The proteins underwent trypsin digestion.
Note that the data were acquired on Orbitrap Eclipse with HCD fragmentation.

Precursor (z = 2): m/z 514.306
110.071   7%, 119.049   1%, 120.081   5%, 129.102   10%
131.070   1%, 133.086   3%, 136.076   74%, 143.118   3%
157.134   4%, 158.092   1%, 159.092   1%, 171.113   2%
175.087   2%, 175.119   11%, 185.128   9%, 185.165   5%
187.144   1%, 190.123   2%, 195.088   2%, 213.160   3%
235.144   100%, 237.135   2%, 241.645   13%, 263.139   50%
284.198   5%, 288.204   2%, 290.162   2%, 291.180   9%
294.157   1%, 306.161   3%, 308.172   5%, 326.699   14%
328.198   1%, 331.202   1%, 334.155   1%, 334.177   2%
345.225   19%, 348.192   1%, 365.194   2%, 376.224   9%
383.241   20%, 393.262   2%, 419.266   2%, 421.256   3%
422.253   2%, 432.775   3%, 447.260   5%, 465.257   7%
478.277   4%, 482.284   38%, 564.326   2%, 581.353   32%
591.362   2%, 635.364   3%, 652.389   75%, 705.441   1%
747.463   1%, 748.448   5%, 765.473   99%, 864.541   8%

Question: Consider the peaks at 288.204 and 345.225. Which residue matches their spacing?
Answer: gap=57.021; residue=glycine (G); residue mass=57.021

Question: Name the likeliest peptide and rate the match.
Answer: YVIAVHGIR
How sure: near certain, 99%

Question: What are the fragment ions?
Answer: 175.119: y1, 288.204: y2, 345.225: y3, 482.284: y4, 241.645: y4^2, 581.353: y5, 291.180: y5^2, 652.389: y6, 326.699: y6^2, 765.473: y7, 383.241: y7^2, 864.541: y8, 432.775: y8^2, 263.139: b2, 376.224: b3, 447.260: b4, 158.092: y1-NH3, 328.198: y3-NH3, 465.257: y4-NH3, 564.326: y5-NH3, 635.364: y6-NH3, 748.448: y7-NH3, 235.144: a2, 419.266: a4, 143.118: int. AV-CO, 157.134: int. IA-CO, 171.113: int. AV, 185.128: int. IA, 185.165: int. VI-CO, 195.088: int. HG, 213.160: int. VI, 237.135: int. VH, 284.198: int. VIA, 294.157: int. VHG, 308.172: int. AVH, 365.194: int. AVHG, 421.256: int. IAVH, 110.071: imm H, 136.076: imm Y

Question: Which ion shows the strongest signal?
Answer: At m/z 235.144 the ion is a2, which denotes the first 2 residues (YV), charge 1+, minus CO.